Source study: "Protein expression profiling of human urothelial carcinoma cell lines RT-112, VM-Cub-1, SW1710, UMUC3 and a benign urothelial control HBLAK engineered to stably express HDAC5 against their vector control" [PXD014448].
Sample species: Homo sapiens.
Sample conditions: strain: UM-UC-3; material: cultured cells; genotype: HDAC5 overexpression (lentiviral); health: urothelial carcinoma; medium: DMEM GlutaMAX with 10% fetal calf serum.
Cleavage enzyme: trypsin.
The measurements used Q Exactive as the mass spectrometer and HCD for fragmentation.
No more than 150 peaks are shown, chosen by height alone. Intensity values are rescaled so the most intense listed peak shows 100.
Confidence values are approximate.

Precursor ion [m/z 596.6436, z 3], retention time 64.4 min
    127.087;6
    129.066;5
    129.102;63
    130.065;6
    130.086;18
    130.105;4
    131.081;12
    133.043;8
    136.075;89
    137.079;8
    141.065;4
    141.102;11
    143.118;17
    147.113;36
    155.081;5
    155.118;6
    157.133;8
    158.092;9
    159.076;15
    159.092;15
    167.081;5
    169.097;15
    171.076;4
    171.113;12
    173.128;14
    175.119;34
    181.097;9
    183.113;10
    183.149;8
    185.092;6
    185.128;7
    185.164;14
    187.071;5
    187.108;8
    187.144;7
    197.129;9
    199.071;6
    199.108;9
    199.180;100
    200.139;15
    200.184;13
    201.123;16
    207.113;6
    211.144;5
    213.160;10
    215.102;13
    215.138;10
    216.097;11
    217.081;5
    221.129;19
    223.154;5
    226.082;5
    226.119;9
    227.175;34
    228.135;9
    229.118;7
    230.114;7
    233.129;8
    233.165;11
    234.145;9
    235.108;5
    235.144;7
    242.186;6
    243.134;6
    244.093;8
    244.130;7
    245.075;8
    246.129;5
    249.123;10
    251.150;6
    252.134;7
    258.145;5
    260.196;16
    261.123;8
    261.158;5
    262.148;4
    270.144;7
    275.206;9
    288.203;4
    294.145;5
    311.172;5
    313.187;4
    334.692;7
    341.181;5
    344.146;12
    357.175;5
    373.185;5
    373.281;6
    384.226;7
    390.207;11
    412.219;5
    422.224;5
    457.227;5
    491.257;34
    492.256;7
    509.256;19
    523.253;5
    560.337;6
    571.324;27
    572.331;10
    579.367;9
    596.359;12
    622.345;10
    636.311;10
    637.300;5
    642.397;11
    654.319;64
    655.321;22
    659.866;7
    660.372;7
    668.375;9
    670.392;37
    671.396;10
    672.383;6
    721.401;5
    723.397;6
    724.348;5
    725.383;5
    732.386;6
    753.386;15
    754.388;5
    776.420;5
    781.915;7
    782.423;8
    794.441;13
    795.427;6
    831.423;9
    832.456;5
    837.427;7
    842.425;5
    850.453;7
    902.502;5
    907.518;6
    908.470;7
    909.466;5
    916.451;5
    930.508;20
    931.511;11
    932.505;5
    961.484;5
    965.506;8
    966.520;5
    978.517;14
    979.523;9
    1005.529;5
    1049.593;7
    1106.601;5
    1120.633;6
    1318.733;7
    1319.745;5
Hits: {"[Carbamidomethyl]-AVIMFGVPYVYTQSR": "30%", "something unlisted": "70%"}
Peak annotations: 129.07 is b1, 136.08 is imm. Y, 137.08 is imm. Y M+1, 158.09 is y1-NH3, 175.12 is y1, 200.14 is a2, 228.14 is b2, 246.13 is y4²⁺, 262.15 is y2, 373.19 is y3-NH3, 390.21 is y3, 491.26 is y4, 492.26 is y4 M+1, 523.25 is PYVY internal, 636.31 is y5-H2O, 637.30 is y5-NH3, 654.32 is y5, 655.32 is y5 M+1, 724.35 is y12²⁺, 753.39 is y6, 754.39 is y6 M+1, 916.45 is y7